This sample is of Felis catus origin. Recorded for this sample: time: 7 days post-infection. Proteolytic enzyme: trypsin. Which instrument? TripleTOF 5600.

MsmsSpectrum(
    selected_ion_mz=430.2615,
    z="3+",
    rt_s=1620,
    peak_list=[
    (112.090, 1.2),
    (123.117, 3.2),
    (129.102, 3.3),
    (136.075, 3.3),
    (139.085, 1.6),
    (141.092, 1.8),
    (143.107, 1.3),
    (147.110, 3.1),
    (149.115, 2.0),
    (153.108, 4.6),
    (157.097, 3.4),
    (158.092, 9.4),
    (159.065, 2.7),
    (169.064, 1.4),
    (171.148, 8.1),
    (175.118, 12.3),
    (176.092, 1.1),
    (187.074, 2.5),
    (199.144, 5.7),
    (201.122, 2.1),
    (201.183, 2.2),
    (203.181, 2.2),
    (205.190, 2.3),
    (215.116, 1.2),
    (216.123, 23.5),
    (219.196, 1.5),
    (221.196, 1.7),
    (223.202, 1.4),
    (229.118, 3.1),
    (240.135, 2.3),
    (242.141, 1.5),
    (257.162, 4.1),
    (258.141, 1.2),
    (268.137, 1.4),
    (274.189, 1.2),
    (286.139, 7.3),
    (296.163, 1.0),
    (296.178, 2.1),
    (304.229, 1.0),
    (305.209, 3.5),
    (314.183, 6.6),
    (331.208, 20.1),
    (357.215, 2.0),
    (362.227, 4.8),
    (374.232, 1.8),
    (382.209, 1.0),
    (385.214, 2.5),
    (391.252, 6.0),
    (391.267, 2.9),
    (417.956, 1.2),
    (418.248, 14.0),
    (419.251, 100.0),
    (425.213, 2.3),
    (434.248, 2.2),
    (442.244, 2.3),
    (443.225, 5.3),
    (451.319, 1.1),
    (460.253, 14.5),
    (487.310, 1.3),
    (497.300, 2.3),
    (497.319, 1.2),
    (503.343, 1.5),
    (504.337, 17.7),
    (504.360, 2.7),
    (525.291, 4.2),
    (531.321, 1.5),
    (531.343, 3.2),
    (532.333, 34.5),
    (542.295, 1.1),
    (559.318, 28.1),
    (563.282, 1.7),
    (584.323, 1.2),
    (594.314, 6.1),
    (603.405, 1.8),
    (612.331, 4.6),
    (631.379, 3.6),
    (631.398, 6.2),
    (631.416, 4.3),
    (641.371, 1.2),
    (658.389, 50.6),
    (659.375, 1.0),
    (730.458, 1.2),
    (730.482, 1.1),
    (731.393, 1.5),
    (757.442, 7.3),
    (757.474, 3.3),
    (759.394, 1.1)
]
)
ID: (itraq8)-NIVVVEGVR
Conf.: high
Mass error: -14.8 ppm | Bonds covered: 8 of 8 | Stretches of unproven order: none
Peaks accounted for:
175.118 y1
274.189 y2
331.208 y3
460.253 y4
559.318 y5
658.389 y6
757.442 y7
419.251 b1
532.333 b2
631.416 b3
730.482 b4
158.092 y1-NH3
257.162 y2-NH3
314.183 y3-NH3
442.244 y4-H2O
443.225 y4-NH3
542.295 y5-NH3
641.371 y6-NH3
391.267 a1
504.337 a2
603.405 a3
129.102 internal-GV-CO
157.097 internal-GV
171.148 internal-VV-CO
199.144 internal-VV
201.122 internal-VE-CO
229.118 internal-VE
286.139 internal-VEG